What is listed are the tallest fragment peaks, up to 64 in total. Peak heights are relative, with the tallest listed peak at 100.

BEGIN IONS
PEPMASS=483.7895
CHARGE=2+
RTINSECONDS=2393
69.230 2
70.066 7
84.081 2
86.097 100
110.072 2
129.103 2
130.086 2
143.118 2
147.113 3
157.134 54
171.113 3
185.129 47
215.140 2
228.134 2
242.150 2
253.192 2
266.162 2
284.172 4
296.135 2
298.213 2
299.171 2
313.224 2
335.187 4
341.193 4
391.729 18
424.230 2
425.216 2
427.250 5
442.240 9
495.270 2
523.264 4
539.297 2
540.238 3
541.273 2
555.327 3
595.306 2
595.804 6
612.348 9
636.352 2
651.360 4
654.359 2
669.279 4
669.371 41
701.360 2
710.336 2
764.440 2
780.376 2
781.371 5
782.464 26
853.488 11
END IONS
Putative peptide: LALGGITGHK (prob. 99%)
Mods: none | Chemical formula: C43H75N13O12 | Precursor mass error: -1.4 ppm | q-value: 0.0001 | Order not fixed by the main ion series: none
Peaks accounted for:
147.113: y1
284.172: y2
341.193: y3
442.240: y4
555.327: y5
612.348: y6
669.371: y7
335.187: y7(2+)
391.729: y8(2+)
853.488: y9
427.250: y9(2+)
185.129: b2
298.213: b3
129.103: y1-18
130.086: y1-17
266.162: y2-18
424.230: y4-18
425.216: y4-17
651.360: y7-18
764.440: y8-18
157.134: a2
143.118: int(LG-28)
171.113: int(LG)
215.140: int(IT)
228.134: int(LGG)
242.150: int(ALG)
296.135: int(TGH)
299.171: int(ALGG)
84.081: immonium K-17
86.097: immonium L/I
110.072: immonium H

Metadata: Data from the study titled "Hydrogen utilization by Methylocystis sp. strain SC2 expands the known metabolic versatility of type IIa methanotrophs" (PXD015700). Sample organism: Methylocystis hydrogenophila. Sample conditions: strain: SC2; material: cells. Proteins were proteolysed with trypsin. Instrument: Q Exactive.